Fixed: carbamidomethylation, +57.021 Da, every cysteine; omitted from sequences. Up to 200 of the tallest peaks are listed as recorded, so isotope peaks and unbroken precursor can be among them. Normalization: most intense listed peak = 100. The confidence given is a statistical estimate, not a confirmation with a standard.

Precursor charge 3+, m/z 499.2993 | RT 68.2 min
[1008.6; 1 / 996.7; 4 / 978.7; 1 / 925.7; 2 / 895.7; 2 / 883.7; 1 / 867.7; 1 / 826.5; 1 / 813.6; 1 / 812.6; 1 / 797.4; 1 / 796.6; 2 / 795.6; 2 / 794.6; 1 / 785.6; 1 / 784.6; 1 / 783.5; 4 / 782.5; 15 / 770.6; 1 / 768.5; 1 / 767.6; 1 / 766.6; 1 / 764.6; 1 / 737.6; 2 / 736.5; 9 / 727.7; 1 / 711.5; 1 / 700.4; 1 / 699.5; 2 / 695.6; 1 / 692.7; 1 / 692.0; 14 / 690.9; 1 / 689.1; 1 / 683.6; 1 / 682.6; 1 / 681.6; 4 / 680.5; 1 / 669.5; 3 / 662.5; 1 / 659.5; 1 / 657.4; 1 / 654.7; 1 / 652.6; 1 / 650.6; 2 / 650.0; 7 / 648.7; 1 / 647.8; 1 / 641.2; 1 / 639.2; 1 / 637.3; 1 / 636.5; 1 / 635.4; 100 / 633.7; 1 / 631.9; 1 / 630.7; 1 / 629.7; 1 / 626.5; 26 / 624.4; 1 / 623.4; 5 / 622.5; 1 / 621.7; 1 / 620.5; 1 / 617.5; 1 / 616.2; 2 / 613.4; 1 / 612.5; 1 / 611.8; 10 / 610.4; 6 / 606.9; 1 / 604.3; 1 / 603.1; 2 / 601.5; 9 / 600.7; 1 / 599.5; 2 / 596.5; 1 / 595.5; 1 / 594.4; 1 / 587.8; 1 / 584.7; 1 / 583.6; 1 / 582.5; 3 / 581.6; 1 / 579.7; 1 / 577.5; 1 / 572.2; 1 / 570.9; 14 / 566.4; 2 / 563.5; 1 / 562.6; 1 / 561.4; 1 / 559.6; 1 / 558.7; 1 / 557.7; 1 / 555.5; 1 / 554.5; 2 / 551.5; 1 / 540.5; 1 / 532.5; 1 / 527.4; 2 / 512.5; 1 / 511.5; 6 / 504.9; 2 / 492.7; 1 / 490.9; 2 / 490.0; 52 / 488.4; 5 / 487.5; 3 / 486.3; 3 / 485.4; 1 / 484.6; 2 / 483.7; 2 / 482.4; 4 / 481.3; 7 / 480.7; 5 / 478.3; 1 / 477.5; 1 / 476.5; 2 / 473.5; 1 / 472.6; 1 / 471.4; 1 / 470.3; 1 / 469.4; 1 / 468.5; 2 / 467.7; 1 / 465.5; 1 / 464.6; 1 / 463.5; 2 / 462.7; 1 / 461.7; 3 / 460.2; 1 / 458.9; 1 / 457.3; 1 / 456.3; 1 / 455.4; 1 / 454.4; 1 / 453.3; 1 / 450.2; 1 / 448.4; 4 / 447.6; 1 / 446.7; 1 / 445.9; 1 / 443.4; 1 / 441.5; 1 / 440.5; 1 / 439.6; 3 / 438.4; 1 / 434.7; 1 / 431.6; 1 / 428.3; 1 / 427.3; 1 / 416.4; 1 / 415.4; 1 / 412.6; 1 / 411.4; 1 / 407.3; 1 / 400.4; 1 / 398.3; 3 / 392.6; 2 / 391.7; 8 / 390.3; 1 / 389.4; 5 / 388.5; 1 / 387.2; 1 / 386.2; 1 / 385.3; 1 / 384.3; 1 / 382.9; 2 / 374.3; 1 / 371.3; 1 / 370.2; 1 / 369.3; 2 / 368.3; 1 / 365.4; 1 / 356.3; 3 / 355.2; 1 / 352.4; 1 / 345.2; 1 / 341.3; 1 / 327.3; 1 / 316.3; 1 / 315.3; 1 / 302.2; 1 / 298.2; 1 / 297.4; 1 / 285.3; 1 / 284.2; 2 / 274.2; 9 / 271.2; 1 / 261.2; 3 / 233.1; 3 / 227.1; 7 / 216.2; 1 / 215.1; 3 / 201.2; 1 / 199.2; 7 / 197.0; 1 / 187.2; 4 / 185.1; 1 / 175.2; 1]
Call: LLESKPVQIVDVR
Confidence: 99%
Elemental formula: C67H118N18O20; Share of listed intensity explained: 41%; Protein: Uncharacterized protein (NWMN_1650, A0A0H3K8U3); Position in protein: 13-25; Measured neutral mass: 1494.876 Da; Residues the ladder does not order: P6-Q8, V12-R13
Peak assignments: 274.2 = y2+; 389.4 = y3+; 488.4 = y4+; 601.5 = y5+; 925.7 = y8+; 527.4 = y9++; 570.9 = y10++; 635.4 = y11++; 692.0 = y12++; 227.1 = b2+; 356.3 = b3+; 895.7 = b8+; 448.4 = b8++; 504.9 = b9++; 611.8 = b11++; 626.5 = y11-H2O++; 199.2 = a2+; 390.3 = y3+ 13C

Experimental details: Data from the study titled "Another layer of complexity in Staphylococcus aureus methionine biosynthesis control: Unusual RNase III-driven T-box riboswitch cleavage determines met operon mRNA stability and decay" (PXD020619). Organism(s): Staphylococcus aureus subsp. aureus str. Newman. enzyme=trypsin. Fragmentation was done with CID. Fragment masses are of low resolution, good to about 0.5 m/z.